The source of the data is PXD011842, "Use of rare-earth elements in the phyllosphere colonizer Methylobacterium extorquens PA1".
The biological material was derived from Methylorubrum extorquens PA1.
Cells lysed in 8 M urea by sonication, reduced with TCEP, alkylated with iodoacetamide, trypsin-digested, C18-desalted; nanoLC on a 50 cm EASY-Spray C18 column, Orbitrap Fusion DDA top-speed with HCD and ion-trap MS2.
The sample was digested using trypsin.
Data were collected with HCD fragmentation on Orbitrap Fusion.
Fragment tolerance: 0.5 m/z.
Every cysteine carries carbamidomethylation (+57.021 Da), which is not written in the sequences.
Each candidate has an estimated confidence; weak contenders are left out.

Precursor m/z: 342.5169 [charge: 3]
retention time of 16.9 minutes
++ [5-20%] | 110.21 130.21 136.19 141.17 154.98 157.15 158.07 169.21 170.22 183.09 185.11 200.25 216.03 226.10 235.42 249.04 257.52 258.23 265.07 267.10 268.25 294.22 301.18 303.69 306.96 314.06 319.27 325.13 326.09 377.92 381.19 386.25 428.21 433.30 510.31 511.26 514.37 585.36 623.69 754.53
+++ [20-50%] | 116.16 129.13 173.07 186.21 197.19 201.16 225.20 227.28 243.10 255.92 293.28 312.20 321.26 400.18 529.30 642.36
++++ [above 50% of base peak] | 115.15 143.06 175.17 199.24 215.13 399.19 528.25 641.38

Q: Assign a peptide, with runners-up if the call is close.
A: AAEILESHR 0.99

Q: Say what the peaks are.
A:
| m/z | ion |
|---|---|
| 175.17 | y1 |
| 312.20 | y2 |
| 399.19 | y3 |
| 528.25 | y4 |
| 641.38 | y5 |
| 321.26 | y5(2+) |
| 754.53 | y6 |
| 377.92 | y6(2+) |
| 143.06 | b2 |
| 158.07 | y1-NH3 |
| 381.19 | y3-H2O |
| 115.15 | a2 |
| 110.21 | H immonium |
| 400.18 | y3 M+1 |
| 529.30 | y4 M+1 |
| 642.36 | y5 M+1 |

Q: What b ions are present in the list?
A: b2.